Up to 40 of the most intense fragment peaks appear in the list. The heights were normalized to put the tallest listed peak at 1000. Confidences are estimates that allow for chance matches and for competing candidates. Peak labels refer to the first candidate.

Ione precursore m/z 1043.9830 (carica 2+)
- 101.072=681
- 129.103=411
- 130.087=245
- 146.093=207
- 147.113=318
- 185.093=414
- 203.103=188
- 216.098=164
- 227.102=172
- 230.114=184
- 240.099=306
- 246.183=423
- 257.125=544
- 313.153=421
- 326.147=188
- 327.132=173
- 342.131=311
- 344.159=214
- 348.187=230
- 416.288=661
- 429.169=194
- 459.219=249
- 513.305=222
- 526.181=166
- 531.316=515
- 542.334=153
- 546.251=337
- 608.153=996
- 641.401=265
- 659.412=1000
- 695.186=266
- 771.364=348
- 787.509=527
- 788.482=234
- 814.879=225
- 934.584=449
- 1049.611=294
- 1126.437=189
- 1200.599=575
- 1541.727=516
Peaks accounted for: y1 (147.113); y2 (246.183); y4 (416.288); y5 (531.316); y6 (659.412); y7 (787.509); y8 (934.584); y9 (1049.611); y10 (1200.599); y13 (1541.727); y13++ (771.364); y14++ (814.879); b2 (203.103); b4 (459.219); b5 (546.251); y1-H2O (129.103); y1-NH3 (130.087); y5-H2O (513.305); y6-H2O (641.401); b2-H2O (185.093); b3-H2O (313.153); QS internal (216.098); PE internal (227.102); TQ internal (230.114); QQ internal (257.125); QQS-H2O internal (326.147); PED internal (342.131); QQS internal (344.159); PEDC(+47.98)D internal (608.153); imm Q (101.072)
Peptide matches:
1. TTQQSPEDC(+47.98)DFKKDGLVK: fairly confident
Modified residues: trioxidation on C9 | Elemental formula: C86H139N23O35S | Mass error: -0.5 ppm | Matched intensity: 85% | Bonds covered: 12 of 17 | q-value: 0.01 | Source protein: Cathelicidin antimicrobial peptide (CAMP, P49913) | Taxon: Homo sapiens | Residues whose order the peaks leave open: P6-D8, G15-L16

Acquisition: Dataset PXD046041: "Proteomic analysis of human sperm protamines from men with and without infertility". The sample was sourced from Homo sapiens. Conditions of this sample: material: sperm; extract: acid-extracted protamines, gel bands of protamine 1 and 2. Digestion of the proteins employed trypsin. Spectra from Orbitrap Fusion Lumos.